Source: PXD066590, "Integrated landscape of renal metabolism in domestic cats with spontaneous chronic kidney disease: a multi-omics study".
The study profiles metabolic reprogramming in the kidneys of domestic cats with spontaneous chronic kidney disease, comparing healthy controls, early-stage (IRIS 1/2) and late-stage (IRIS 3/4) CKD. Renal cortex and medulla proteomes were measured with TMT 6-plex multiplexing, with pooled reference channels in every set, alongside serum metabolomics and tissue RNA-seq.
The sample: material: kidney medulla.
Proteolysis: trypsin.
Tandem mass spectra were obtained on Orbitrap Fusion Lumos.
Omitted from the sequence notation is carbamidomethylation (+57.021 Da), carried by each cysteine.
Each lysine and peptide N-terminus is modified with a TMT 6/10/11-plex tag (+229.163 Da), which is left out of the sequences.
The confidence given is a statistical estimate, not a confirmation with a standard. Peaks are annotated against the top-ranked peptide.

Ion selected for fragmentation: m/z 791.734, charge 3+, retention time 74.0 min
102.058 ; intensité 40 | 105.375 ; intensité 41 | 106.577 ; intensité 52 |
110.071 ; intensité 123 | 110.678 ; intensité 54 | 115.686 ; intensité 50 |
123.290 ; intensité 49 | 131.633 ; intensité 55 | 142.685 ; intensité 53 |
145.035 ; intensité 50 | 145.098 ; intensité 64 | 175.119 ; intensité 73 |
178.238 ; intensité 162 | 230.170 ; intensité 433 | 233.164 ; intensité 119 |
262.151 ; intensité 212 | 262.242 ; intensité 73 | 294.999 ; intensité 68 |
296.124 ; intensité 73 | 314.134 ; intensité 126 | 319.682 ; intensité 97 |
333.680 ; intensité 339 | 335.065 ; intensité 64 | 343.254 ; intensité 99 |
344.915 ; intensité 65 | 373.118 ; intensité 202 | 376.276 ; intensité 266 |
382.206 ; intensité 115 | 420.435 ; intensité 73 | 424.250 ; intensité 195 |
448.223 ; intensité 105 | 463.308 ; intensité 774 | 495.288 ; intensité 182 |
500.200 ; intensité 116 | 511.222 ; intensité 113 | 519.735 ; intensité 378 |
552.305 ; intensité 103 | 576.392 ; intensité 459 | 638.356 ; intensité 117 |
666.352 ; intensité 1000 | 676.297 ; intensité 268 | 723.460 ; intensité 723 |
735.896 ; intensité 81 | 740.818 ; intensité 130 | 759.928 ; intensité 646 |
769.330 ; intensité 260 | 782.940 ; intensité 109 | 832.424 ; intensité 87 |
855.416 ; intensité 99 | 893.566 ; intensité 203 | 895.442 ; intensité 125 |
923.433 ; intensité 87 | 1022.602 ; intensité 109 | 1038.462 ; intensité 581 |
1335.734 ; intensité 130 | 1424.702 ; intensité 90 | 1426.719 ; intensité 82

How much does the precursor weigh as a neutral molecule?
With 1.00728 as the proton mass, (m/z − 1.00728) × 3 = 2372.180 Da.

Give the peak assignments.
y1: 376.276
y2: 463.308
y3: 576.392
y4: 723.460
y6: 893.566
y7: 1022.602
y10: 1335.734
b2: 424.250
b3: 495.288
b4: 552.305
b5: 666.352
b5^2: 333.680
b6^2: 382.206
b7: 923.433
b8: 1038.462
b8^2: 519.735
b11^2: 676.297
b12^2: 740.818
b13^2: 769.330
b8-17^2: 511.222
a5: 638.356
a7: 895.442
int(DPT-18): 296.124
int(DPT): 314.134
int(PCD): 373.118
int(PTDEG): 500.200
imm H: 110.071
cleaved tag: 230.170

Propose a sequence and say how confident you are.
GHAGNPCDPTDEGIFISK
Reliability: firm

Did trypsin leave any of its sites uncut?
Count: 0.